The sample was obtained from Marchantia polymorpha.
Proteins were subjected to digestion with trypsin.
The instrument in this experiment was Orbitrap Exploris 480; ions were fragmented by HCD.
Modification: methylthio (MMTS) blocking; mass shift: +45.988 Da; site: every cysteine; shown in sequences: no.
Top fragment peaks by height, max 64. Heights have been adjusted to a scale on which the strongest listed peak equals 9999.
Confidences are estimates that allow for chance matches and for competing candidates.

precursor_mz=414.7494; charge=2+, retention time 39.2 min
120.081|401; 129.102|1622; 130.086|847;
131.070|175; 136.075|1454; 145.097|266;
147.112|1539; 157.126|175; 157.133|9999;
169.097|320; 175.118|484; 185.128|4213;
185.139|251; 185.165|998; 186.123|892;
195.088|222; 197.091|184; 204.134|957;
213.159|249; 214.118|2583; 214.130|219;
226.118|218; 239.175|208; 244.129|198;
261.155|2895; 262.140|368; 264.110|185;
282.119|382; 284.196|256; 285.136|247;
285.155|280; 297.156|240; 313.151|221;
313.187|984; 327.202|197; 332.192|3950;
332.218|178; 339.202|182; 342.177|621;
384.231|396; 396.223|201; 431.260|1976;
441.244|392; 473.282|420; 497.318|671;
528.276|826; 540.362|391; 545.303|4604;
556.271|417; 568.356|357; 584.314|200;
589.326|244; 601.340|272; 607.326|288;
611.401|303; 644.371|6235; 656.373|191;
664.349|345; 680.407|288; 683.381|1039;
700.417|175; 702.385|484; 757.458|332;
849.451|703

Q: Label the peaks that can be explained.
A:
147.112 y1 +K
204.134 y2 +G
261.155 y3 +G
332.192 y4 +A
431.260 y5 +V
545.303 y6 +N
644.371 y7 +V
757.458 y8 +L
185.128 b2 +AL
284.196 b3 +V
129.102 y1-H2O
130.086 y1-NH3
186.123 y2-H2O
244.129 y3-NH3
528.276 y6-NH3
157.133 a2
185.165 int. LV-CO
213.159 int. LV
214.118 int. VN
285.155 int. NVA
313.187 int. VNV
327.202 int. LVN
342.177 int. NVAG

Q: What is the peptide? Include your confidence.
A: ALVNVAGGK (99%)
Further peaks fit a co-eluting peptide: LSGHFTQGQLR/3 at m/z 415.22, with y1 175.118, y4 473.282, y5 601.340, y6 702.385, y7 849.451